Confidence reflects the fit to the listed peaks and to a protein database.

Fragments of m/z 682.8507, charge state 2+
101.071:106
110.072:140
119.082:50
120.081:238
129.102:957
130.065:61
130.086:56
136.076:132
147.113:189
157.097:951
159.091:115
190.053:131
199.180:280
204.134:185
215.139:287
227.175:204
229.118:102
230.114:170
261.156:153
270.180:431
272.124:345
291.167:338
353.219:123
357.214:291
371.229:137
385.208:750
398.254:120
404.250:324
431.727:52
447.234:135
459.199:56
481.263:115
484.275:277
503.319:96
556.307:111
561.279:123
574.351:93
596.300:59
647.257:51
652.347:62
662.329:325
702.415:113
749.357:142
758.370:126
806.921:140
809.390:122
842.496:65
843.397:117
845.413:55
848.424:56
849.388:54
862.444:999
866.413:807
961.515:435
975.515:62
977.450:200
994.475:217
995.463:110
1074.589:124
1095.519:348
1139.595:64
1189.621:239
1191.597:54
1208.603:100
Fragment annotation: y(1)+ 147.113; y(2)+ 261.156; y(3)+ 447.234; y(4)+ 561.279; y(5)+ 662.329; y(6)+ 809.390; y(7)+ 866.413; y(8)+ 994.475; y(9)+ 1095.519; y(10)+ 1208.603; b(1)+ 157.097; b(2)+ 270.180; b(3)+ 371.229; b(5)+ 556.307; y(1)-NH3+ 130.086; y(7)-NH3+ 849.388; y(8)-NH3+ 977.450; y(10)-NH3+ 1191.597; y(10)-NH3++ 596.300; b(3)-H2O+ 353.219; a(1)+ 129.102; LT internal 215.139; TQ internal 230.114; imm(Q) 101.071; imm(F) 120.081; imm(W) 159.091
Top hit: [Carbamyl]-LLTQGFTNWNK - 0.99
Mods: carbamylation on the N-terminus; Calculated monoisotopic mass: 1363.6884 Da; Precursor mass error: -1.2 ppm; Source protein: SWI/SNF-related matrix-associated actin-dependent regulator of chromatin subfamily A member 5 (SMARCA5, O60264); Protein's organism: Homo sapiens

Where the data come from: organism=Homo sapiens. Recorded for this sample: strain: U2OS; treatment: hydroxyurea; time: 24 h; extract: His10-SUMO-2 conjugate purification (denaturing). Enzyme: trypsin. Fragmentation was done with HCD.